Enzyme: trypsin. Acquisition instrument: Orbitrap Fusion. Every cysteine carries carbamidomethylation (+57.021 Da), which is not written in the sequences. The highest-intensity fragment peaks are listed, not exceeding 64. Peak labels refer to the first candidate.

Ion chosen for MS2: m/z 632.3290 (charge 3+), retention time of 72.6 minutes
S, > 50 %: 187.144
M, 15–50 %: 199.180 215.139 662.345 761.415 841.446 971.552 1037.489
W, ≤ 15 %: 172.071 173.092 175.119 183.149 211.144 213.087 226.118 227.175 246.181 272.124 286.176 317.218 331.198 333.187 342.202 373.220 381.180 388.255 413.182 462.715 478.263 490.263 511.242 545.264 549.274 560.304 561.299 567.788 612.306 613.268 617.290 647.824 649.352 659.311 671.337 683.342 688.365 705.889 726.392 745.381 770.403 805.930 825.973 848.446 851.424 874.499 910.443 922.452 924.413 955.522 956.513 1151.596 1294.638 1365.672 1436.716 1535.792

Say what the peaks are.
{"662.35": "y6", "761.42": "y7", "971.55": "y9", "413.18": "b7^2", "175.12": "y1", "561.30": "y5", "511.24": "b9^2", "462.72": "b8^2", "874.50": "y8", "549.27": "b5-CH4SO", "490.26": "y4", "567.79": "b10^2"}

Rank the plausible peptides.
M[Oxidation]KEAHPDVPIVTASLDR 0.99
Likely co-fragmented peptide: GNVDKIVLTPIKEDPTR, 3+, precursor 632.36. Ions: b2 172.07, y3 373.22, y5 617.29, y6 745.38, y8 955.52